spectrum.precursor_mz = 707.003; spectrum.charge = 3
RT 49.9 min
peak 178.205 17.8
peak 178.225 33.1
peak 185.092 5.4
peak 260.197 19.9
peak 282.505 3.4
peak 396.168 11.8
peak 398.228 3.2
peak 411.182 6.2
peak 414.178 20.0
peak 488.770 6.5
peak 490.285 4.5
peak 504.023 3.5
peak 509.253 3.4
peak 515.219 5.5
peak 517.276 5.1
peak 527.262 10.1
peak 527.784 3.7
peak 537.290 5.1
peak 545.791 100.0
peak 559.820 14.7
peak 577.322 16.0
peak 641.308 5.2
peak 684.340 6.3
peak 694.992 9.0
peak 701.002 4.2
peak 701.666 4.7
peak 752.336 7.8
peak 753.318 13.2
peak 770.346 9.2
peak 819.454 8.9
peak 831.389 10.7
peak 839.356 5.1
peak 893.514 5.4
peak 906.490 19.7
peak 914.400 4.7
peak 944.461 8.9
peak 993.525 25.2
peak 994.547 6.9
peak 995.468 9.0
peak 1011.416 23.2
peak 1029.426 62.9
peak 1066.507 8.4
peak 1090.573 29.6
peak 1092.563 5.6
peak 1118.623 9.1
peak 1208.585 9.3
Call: EFHLNESGDPSSK(gg)STEIK (confident)
Matched intensity: 69%
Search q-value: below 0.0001
Precursor neutral mass: 2117.987 Da
Residues whose order the peaks leave open: F2-H3, S7-G8, T15-E16, I17-K18
Peak annotations:
| m/z | ion |
|---|---|
| 545.791 | y9++ |
| 1029.426 | b9 |
| 1090.573 | y9 |
| 993.525 | y8 |
| 1011.416 | b9-H2O |
| 414.178 | b3 |
| 260.197 | y2 |
| 906.490 | y7 |
| 577.322 | y5 |
| 753.318 | b6-NH3 |
| 396.168 | b3-H2O |
| 527.262 | b4 |
| 770.346 | b6 |
| 995.468 | y17++ |
| 819.454 | y6 |
| 752.336 | b6-H2O |
| 515.219 | b9++ |
| 185.092 | internal-PS |
| 641.308 | b5 |
| 914.400 | b8 |
| 490.285 | y4 |
| 701.002 | parent-H2O+++ |
| 509.253 | b4-H2O |

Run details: Organism(s): Homo sapiens. Experimental condition: strain: HEK293T; material: cells; genotype: mysterin ATPase mutant (K2426A/K2775A) overexpression; extract: K-ε-GG ubiquitin remnant peptide enrichment. Proteolysis: trypsin. The measurements used Orbitrap Fusion Lumos as the mass spectrometer and HCD for fragmentation.